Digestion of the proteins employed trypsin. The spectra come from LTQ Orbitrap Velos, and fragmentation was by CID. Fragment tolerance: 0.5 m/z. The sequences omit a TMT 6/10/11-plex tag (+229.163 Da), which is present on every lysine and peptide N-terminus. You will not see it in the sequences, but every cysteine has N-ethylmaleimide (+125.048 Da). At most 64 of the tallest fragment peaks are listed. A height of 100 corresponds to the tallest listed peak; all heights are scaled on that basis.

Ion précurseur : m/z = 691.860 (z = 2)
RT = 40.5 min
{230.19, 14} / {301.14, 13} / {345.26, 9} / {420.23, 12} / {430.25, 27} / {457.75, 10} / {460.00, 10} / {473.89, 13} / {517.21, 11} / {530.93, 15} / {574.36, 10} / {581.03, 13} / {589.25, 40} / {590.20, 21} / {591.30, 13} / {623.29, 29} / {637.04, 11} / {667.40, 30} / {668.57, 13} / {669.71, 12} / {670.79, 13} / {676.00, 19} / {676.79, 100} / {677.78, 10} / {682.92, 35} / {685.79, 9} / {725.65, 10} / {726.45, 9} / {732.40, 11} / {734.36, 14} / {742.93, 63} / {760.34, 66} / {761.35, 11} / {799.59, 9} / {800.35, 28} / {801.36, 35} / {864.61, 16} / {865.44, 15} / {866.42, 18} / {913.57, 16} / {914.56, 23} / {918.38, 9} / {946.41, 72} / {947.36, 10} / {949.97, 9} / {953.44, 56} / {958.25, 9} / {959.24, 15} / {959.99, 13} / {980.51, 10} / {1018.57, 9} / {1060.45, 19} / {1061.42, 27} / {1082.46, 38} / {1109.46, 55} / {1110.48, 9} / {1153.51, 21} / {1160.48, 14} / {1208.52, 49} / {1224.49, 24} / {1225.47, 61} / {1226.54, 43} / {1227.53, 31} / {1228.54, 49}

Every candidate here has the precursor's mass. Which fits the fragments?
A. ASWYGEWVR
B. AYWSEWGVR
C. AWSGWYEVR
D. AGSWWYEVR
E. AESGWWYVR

AESGWWYVR, option E. Matched fragment ions of the b and y series: 7 for A, 7 for B, 6 for C, 5 for D and 12 for E.

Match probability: 0.99
Interpreted peaks: 301.14 = b(1), 420.23 = y(3)-NH3, 430.25 = b(2), 517.21 = b(3), 574.36 = b(4), 623.29 = y(4), 682.92 = precursor-H2O(2+), 760.34 = b(5), 761.35 = b(5) iso1, 866.42 = y(6), 918.38 = a(6), 946.41 = b(6), 947.36 = b(6) iso1, 953.44 = y(7), 1082.46 = y(8), 1109.46 = b(7), 1110.48 = b(7) iso1, 1208.52 = b(8)